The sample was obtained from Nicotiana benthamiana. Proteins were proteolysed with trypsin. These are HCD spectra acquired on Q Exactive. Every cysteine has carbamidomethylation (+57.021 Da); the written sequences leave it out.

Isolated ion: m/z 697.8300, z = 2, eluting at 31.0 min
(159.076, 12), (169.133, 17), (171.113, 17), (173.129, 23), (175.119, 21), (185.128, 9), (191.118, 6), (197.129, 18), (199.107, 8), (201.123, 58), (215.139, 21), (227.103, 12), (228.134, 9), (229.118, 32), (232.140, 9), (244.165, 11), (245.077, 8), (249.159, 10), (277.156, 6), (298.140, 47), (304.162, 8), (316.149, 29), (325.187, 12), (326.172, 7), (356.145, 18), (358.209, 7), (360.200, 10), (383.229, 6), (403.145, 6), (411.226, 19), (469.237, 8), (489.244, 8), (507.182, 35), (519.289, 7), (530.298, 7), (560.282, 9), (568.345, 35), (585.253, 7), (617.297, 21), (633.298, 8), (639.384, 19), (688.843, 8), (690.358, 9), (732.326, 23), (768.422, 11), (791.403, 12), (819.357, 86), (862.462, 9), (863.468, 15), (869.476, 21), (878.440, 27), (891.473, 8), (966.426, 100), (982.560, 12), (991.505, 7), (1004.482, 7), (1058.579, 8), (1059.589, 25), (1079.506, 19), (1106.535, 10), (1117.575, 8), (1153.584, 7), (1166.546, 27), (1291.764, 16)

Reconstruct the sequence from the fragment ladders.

The 2+ precursor at m/z 697.8300 corresponds to a neutral mass of 1393.645 Da.

y fragments, read from the C-terminus, starting with one water and one proton (19.018):
y1 175.119: +156.101 = R
y2 232.140: +57.021 = G
y3 360.200: +128.060 = Q
y4 489.244: +129.044 = E
y5 617.297: +128.053 = Q
y6 732.326: +115.029 = D
y7 819.357: +87.031 = S
y8 966.426: +147.069 = F
y9 1079.506: +113.080 = L/I
y10 1166.546: +87.040 = S
The whole peptide (MH+) lies 228.11 above the last y ion, matching a mass that would fit D + L/I, or E + V, or M + P

From a start of one proton (1.007), the b ions read from the N-terminal end:
b2 229.118: +228.111 = a mass that would fit D + L/I, or E + V, or M + P
b3 316.149: +87.031 = S

Putting the steps together: {228.111}SLFSDQEQGR. This is not a full sequence. Any L could be I.

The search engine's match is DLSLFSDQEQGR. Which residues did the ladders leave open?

DL weighs 228.111, for the gap of 228.111.
Its calculated mass is 1393.647 Da, and the precursor gives 1393.645.

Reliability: near certain
Peaks accounted for: 175.12 [y1]; 201.12 [a2]; 229.12 [b2]; 232.14 [y2]; 298.14 [b3-H2O]; 316.15 [b3]; 360.20 [y3]; 411.23 [b4-H2O]; 489.24 [y4]; 617.30 [y5]; 732.33 [y6]; 819.36 [y7]; 966.43 [y8]; 1079.51 [y9]; 1166.55 [y10]
Looks chimeric with: GLYPVETISTVGR (2+, m/z 696.38): 171.11 [b2]; 519.29 [y5]; 530.30 [b5]; 862.46 [y8]; 1058.58 [y10]